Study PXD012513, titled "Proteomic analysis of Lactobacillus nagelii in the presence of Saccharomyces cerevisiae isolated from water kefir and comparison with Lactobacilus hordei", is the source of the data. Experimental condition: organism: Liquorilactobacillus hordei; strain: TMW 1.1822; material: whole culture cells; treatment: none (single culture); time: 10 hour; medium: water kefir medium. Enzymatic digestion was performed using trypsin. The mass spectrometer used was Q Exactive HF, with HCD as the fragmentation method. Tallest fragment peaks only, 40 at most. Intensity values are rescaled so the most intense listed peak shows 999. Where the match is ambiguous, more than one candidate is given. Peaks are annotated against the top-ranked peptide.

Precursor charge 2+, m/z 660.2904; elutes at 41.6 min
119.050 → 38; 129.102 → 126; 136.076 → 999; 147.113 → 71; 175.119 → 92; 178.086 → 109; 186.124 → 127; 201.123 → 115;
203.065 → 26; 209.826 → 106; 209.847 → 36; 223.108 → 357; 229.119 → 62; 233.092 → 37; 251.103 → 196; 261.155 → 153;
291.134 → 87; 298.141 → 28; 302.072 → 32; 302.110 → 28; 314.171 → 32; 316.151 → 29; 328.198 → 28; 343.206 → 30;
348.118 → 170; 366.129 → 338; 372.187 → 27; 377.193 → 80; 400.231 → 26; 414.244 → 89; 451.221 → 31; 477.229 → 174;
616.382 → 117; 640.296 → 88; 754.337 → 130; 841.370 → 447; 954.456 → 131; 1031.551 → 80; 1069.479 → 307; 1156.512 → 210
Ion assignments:
mz,ion
129.102,y(1)-H2O
136.076,Y immonium
147.113,y(1)
201.123,internal LS
203.065,internal SD
223.108,a(2)
229.119,internal DL
233.092,b(2)-H2O
251.103,b(2)
261.155,y(2)
298.141,internal SDL-H2O
316.151,internal SDL
348.118,b(3)-H2O
366.129,b(3)
372.187,y(3)-H2O
477.229,y(4)
640.296,y(5)
754.337,y(6)
841.370,y(7)
954.456,y(8)
1069.479,y(9)
1156.512,y(10)
Match: YSDLSNYSENK, 99%
Modified residues: none | Formula: C56H82N14O23 | Precursor mass error: -1.1 ppm | Matched intensity: 78% | Backbone bonds with an ion: 9 of 10 | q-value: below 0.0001 | Protein: NTP pyrophosphohydrolase MazG-like domain-containing protein (BSQ49_05330, A0A3S6QPR6)